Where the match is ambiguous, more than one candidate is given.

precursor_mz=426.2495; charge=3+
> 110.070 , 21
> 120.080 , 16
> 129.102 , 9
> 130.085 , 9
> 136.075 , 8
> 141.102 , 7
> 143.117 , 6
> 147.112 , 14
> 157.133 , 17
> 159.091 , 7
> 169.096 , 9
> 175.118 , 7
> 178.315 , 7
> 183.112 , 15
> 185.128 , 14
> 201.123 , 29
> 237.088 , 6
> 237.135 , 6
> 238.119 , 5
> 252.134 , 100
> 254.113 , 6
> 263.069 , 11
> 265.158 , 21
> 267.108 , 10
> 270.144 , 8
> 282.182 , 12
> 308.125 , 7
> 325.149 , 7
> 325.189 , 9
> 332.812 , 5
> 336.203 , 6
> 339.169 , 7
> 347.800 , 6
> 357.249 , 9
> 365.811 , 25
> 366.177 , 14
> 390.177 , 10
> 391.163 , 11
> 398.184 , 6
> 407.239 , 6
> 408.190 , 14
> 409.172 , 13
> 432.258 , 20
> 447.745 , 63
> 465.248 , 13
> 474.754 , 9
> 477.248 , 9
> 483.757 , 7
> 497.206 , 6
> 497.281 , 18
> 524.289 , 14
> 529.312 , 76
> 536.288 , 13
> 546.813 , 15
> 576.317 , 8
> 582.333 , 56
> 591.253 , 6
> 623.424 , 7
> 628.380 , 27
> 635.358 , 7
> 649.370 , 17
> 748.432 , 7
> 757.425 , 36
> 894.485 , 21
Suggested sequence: IAVVHEVPGISR (99%)
Mods: none
Chemical formula: C57H97N17O16
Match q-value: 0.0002
Neutral mass: 1275.727 Da
Fragment ions: {"175.118": "y1", "432.258": "y4", "529.312": "y5", "265.158": "y5++", "628.380": "y6", "757.425": "y7", "894.485": "y8", "447.745": "y8++", "497.281": "y9++", "546.813": "y10++", "582.333": "y11++", "185.128": "b2", "649.370": "b6", "325.189": "b6++", "748.432": "b7", "157.133": "a2", "183.112": "int(IS-H2O)", "201.123": "int(IS)", "237.135": "int(VH)", "267.108": "int(HE)", "336.203": "int(VVH)", "366.177": "int(VHE)", "407.239": "int(AVVH)", "465.248": "int(VVHE)", "110.070": "H immonium"}

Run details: Species in the dataset: Yarrowia lipolytica and Rhodotorula toruloides. Sample details: strain: IFO0880; material: cells; method: label-free data-dependent acquisition, Orbitrap Fusion Lumos. The proteins were cleaved with trypsin. Ion dissociation was performed by HCD.